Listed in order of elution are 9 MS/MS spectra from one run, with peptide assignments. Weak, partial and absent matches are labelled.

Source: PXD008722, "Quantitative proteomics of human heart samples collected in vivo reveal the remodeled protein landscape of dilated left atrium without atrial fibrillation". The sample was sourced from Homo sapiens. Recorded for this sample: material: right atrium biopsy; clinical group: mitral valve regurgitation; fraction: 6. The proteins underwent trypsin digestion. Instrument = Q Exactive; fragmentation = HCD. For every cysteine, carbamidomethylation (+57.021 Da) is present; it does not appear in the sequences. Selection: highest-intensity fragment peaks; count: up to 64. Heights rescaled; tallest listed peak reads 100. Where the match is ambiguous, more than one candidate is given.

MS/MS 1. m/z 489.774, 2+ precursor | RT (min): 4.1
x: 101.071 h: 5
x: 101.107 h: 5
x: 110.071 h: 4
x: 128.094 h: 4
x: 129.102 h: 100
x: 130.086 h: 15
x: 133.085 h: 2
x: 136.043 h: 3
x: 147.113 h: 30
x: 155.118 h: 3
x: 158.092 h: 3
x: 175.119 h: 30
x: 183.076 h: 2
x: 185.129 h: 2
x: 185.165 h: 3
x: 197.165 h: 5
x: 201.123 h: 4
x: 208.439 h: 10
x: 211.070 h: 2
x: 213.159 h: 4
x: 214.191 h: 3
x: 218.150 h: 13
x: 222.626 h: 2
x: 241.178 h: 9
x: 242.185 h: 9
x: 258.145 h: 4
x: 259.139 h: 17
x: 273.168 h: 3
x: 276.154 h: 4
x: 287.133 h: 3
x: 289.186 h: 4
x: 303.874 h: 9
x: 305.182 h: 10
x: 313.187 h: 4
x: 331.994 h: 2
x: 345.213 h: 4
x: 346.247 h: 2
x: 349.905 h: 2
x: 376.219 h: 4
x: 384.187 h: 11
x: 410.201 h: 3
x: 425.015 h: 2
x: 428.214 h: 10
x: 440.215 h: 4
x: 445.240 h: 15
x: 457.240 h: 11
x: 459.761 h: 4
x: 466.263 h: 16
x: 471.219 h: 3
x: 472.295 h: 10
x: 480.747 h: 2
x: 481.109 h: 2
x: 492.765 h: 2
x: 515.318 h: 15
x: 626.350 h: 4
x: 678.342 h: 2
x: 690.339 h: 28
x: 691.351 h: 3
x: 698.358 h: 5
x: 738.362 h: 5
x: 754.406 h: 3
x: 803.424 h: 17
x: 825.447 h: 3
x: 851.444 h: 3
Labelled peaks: nothing assigned
Proposed sequence: no peptide assigned

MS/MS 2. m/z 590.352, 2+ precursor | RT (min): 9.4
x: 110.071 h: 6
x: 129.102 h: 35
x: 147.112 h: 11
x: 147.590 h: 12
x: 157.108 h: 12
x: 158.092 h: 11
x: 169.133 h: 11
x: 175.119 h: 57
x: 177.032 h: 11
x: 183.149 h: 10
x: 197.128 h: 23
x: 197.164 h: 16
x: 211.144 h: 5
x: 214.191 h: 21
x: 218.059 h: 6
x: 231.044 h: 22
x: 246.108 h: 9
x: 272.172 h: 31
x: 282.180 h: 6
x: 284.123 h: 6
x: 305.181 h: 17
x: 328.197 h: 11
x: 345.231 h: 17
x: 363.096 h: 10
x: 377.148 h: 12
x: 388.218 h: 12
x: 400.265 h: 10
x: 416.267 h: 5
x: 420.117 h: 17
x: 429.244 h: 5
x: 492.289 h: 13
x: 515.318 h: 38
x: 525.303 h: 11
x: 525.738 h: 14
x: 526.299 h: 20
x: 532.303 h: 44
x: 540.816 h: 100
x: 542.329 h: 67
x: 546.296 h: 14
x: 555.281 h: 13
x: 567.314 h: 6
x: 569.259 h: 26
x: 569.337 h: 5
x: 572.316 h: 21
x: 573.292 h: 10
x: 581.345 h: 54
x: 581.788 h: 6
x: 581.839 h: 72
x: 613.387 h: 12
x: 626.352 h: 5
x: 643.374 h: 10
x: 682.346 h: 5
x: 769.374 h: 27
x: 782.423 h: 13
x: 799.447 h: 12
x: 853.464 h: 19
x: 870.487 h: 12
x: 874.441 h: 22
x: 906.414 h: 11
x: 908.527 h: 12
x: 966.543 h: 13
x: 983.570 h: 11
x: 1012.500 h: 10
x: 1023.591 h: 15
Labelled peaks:
y1 +R 175.12
y2 +P 272.17
y3 +K 400.27
y5 +GR 613.39
y7 +GE 799.45
y8 +A 870.49
y9 +L 983.57
y9^2 492.29
y10^2 +P 540.82
b2 +VP 197.13
b6 567.31
b9 +GRK 908.53
y1-18 157.11
y1-17 158.09
y7-17 782.42
y8-17 853.46
y9-17 966.54
y10-17^2 532.30
a2 169.13
p-18^2 581.35
p-17^2 581.84
PL-28 internal 183.15
PL internal 211.14
PLA internal 282.18
Proposed sequence: VPLAGEGRKPR
Confidence: very high
Matched intensity: 48% | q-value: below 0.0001 | Source protein: Large ribosomal subunit protein bL9m (MRPL9, Q9BYD2) | Taxon: Homo sapiens

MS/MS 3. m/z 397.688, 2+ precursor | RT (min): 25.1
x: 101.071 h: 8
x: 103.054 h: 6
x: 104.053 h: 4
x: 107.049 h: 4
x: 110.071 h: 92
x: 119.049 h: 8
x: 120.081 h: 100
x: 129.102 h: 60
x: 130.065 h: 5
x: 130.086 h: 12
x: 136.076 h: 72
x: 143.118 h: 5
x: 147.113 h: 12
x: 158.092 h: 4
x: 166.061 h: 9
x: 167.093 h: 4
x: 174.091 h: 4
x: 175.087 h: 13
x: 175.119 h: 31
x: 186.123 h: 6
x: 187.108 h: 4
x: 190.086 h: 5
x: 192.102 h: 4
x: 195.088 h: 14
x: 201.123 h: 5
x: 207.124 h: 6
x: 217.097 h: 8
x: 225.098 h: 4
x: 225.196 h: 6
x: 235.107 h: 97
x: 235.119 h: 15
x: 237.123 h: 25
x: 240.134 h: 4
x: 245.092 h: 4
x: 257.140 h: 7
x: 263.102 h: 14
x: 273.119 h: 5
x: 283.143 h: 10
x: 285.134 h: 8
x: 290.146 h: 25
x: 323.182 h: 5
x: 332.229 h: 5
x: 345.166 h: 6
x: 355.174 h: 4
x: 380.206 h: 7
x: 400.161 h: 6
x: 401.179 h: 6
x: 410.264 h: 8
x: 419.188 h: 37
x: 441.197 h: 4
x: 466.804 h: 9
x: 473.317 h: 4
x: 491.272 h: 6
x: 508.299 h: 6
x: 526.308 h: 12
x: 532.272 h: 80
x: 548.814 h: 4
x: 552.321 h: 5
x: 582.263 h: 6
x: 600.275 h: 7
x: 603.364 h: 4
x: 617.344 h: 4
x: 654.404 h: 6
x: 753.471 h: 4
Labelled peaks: nothing assigned
Proposed sequence: no reliable match

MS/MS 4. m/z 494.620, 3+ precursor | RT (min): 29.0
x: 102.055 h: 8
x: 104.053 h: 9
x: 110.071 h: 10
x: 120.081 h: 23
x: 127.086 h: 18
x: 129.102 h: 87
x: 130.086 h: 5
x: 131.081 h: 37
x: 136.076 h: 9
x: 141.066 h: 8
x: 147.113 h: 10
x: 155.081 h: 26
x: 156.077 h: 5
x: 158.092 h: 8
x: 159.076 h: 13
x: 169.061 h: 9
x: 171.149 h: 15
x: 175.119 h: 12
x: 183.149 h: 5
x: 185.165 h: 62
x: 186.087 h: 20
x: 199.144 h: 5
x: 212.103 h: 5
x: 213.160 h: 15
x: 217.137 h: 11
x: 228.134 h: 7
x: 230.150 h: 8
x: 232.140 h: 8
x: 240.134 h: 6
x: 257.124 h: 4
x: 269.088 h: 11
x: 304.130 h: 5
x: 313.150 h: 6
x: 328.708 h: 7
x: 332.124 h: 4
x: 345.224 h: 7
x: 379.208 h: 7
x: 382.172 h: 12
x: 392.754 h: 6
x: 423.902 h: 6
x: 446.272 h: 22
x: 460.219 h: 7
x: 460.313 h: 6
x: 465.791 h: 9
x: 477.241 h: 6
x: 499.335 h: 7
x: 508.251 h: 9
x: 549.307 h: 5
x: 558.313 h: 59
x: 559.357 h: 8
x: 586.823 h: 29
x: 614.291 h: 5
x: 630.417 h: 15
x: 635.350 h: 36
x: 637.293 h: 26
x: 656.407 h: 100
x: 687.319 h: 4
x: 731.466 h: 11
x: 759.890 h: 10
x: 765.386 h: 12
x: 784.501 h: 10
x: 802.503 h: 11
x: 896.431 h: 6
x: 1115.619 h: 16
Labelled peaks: nothing assigned
Proposed sequence: none found
Some peaks fit a peptide that may have been co-isolated: ANATGISLIK (2+, m/z 494.30): y1 147.11, b2 186.09, b3 257.12, y4 460.31, y6 630.42, y7 731.47, y8 802.50

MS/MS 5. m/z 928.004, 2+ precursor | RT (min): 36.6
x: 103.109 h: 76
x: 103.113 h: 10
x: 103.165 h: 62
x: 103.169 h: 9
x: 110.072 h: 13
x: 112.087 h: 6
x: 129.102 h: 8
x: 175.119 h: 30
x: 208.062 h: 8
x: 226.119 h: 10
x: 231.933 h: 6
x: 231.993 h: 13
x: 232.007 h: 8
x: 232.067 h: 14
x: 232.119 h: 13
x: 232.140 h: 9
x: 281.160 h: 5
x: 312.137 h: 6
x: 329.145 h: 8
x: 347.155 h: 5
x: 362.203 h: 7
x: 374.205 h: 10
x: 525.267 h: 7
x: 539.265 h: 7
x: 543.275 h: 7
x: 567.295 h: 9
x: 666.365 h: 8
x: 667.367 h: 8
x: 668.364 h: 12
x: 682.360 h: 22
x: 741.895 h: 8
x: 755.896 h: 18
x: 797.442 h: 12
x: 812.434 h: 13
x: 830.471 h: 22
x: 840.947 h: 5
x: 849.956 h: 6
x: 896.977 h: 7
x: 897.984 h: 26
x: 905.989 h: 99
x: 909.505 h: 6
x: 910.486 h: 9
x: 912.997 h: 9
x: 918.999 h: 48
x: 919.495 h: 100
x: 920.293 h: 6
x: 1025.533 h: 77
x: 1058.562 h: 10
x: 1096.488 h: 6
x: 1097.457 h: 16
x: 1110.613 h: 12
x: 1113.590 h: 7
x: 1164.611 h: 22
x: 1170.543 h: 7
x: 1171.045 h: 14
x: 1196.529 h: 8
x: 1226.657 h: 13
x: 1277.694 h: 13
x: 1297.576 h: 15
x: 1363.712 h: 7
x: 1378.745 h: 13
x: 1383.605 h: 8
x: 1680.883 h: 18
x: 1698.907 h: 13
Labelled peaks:
y1 +R 175.12
y2 +G 232.14
y7 797.44
y9 +PM 1025.53
b4 347.16
b8 830.47
b10 +PM 1058.56
b12 +PA 1226.66
b13 +H 1363.71
b13^2 682.36
b14^2 +F 755.90
b15^2 +I 812.43
b16 +G 1680.88
b16^2 840.95
y10-17 1164.61
y11-17 1277.69
y12-17 1378.75
b4-18 329.15
b6-18 543.28
p-18^2 919.00
p-17^2 919.50
immonium H 110.07
immonium R-17 112.09
Proposed sequence: TSASLTIRPMPAHFIGR
Confidence: very high
Matched intensity: 45% | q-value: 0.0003 | Source protein: Obscurin (OBSCN, Q5VST9) | Taxon: Homo sapiens

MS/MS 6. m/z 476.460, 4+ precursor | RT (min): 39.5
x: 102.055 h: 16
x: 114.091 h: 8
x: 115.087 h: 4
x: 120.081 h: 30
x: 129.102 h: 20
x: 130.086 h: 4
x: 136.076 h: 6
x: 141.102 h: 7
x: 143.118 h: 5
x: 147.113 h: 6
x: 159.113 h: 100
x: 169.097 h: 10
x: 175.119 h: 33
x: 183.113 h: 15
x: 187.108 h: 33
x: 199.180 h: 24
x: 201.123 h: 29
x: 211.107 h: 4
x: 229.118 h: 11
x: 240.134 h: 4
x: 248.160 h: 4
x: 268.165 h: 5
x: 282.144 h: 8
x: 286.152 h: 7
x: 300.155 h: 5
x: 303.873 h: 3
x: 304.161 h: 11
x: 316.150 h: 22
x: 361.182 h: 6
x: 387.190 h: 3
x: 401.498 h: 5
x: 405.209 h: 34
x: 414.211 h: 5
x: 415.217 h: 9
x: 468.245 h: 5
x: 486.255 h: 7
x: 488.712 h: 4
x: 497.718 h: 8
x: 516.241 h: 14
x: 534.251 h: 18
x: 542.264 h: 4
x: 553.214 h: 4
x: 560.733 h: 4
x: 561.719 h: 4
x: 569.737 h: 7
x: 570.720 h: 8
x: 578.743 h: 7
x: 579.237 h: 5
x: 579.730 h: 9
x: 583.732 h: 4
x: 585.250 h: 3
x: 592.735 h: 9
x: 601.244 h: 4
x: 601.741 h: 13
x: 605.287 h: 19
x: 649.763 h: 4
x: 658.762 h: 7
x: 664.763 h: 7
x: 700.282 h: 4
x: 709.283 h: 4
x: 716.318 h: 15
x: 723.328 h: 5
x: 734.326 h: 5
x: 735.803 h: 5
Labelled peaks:
y1 +R 175.12
y5 605.29
y6 +E 734.33
y6-18 716.32
immonium E 102.06
immonium F 120.08
Proposed sequence: LFDVCGSQDFESDLDR
Confidence: low

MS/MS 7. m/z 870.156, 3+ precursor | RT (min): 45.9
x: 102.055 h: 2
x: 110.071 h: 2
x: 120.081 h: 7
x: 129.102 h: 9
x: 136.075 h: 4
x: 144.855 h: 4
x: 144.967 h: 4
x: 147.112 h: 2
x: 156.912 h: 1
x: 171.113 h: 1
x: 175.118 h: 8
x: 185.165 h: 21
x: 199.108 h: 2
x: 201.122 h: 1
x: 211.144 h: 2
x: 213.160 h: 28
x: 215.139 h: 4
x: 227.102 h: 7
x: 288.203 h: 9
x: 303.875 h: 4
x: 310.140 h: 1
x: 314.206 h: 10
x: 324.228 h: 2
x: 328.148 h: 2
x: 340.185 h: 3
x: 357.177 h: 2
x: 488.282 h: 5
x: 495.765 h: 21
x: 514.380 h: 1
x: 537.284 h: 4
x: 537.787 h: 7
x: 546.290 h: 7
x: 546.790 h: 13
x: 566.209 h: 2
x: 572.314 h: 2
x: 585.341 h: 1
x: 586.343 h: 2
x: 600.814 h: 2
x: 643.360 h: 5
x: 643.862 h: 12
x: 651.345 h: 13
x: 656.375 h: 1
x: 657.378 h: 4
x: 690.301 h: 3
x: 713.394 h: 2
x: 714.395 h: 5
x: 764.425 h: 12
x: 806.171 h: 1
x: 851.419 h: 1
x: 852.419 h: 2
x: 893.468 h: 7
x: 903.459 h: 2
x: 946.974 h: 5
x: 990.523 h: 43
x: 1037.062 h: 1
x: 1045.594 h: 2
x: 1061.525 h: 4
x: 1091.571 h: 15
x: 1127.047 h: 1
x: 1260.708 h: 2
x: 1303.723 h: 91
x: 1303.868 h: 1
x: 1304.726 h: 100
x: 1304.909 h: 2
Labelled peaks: nothing assigned
Proposed sequence: no peptide assigned

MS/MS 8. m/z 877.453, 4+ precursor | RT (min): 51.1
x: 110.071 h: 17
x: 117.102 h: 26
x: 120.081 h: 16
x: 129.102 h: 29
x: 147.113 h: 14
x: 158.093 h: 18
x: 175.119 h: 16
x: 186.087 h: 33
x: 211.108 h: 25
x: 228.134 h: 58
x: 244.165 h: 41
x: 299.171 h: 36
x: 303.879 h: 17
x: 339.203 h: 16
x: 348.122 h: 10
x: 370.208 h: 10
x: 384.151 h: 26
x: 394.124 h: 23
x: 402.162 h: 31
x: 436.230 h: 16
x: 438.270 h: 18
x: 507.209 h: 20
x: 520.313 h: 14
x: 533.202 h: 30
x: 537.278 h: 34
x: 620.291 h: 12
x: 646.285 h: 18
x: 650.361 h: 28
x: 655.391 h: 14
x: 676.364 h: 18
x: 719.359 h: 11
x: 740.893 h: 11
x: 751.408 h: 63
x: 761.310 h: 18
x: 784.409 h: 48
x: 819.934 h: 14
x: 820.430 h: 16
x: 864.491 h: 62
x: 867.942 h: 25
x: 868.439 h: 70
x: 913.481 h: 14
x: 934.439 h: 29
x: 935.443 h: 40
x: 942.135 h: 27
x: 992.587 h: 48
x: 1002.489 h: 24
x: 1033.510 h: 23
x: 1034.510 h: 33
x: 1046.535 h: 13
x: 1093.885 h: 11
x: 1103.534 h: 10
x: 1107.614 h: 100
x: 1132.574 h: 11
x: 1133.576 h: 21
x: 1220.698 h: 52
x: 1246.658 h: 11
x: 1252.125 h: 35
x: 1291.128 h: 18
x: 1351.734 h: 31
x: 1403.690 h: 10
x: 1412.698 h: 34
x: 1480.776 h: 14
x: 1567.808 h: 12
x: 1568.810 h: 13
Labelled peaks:
y1 +K 147.11
y2 +P 244.17
y22^2 1252.13
y25^2 +PSH 1412.70
y25^3 942.14
y28^3 +LTV 1046.54
y30^3 +AA 1093.89
b2 +VQ 228.13
b3 +A 299.17
b4 +A 370.21
y1-18 129.10
y25-18^2 1403.69
b2-17 211.11
b12-18 1246.66
immonium H 110.07
Proposed sequence: VQAALTVPSHPYGITLLNCDGHSM[Oxidation]TLGWKVPK
Confidence: high
Matched intensity: 22% | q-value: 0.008 | Source protein: Myomesin-2 (MYOM2, P54296) | Taxon: Homo sapiens

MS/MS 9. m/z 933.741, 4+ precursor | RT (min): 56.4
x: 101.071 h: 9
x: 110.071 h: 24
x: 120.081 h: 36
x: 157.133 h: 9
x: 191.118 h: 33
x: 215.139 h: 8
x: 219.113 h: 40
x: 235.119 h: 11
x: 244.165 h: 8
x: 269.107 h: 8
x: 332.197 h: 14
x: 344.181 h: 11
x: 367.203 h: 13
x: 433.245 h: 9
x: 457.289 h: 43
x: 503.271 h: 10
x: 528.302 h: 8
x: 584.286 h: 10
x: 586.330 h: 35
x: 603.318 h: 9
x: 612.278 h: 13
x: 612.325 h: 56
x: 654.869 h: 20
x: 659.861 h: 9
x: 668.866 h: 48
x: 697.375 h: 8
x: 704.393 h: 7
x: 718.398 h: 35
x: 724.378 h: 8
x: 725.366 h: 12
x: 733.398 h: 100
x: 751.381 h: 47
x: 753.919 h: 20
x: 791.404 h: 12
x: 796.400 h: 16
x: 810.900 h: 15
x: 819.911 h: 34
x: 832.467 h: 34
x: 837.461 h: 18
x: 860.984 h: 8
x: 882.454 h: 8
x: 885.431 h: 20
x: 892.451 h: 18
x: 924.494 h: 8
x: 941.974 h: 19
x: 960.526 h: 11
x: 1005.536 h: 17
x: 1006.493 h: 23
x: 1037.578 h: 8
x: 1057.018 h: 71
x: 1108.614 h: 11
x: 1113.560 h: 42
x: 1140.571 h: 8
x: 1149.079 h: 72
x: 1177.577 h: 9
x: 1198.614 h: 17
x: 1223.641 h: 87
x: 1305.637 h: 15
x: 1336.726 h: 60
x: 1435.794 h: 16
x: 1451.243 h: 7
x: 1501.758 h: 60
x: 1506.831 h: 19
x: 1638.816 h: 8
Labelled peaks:
y2 +PK 244.17
y4 +GR 457.29
y5 +E 586.33
y6 +F 733.40
y6^2 367.20
y7 +V 832.47
y8 +Q 960.53
y10 +GC 1177.58
y12 +GA 1305.64
y14 +PV 1501.76
y14^2 751.38
y15 +H 1638.82
y15^2 819.91
y16^2 +M 885.43
y17^2 +L 941.97
y18^2 +E 1006.49
y19^2 +T 1057.02
y20^2 +I 1113.56
y21^2 +A 1149.08
y22^2 +V 1198.61
b2 +AF 219.11
b3 +L 332.20
b4 +T 433.25
b7 +GPH 724.38
b8 +I 837.46
b9 +S 924.49
b10 +L 1037.58
b11 +A 1108.61
b12 +D 1223.64
b12^2 612.33
b13 +L 1336.73
b13^2 668.87
b14 +V 1435.79
b14^2 718.40
b15 +A 1506.83
b15^2 753.92
b17^2 +IT 860.98
y15-18^2 810.90
y21-17^2 1140.57
b12-18^2 603.32
b13-18^2 659.86
a2 191.12
LT internal 215.14
PH internal 235.12
MH internal 269.11
ITE internal 344.18
immonium Q 101.07
immonium H 110.07
immonium F 120.08
Proposed sequence: AFLTGPHISLADLVAITELMHPVGAGCQVFEGRPK
Confidence: very high
Matched intensity: 88% | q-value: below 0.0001 | Source protein: Glutathione S-transferase theta-1 (GSTT1, P30711) | Taxon: Homo sapiens